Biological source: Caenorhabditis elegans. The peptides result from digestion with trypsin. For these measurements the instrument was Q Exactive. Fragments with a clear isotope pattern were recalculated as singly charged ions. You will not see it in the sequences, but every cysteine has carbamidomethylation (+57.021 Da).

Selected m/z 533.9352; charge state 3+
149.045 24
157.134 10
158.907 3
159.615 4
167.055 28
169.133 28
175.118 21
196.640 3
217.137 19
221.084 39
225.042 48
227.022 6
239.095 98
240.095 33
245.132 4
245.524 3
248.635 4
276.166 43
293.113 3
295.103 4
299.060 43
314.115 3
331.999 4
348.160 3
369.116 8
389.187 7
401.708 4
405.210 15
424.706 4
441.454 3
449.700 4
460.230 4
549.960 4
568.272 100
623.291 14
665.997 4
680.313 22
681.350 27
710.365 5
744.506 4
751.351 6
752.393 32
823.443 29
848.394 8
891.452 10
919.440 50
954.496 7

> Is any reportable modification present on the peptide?
No, none to report.

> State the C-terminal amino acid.
Residue: arginine (R).

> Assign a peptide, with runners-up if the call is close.
GFRFDGPAAIYETR
Probability correct: 0.99

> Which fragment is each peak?
| m/z | ion |
|---|---|
| 175.118 | y1 |
| 276.166 | y2 |
| 293.113 | int(YE) |
| 389.187 | b7++ |
| 405.210 | y3 |
| 424.706 | b8++ |
| 568.272 | y4 |
| 623.291 | b5 |
| 680.313 | b6 |
| 681.350 | y5 |
| 752.393 | y6 |
| 919.440 | b9 |

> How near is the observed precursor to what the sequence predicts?
Since the calculated m/z is 533.9353, the error works out to -0.2 ppm.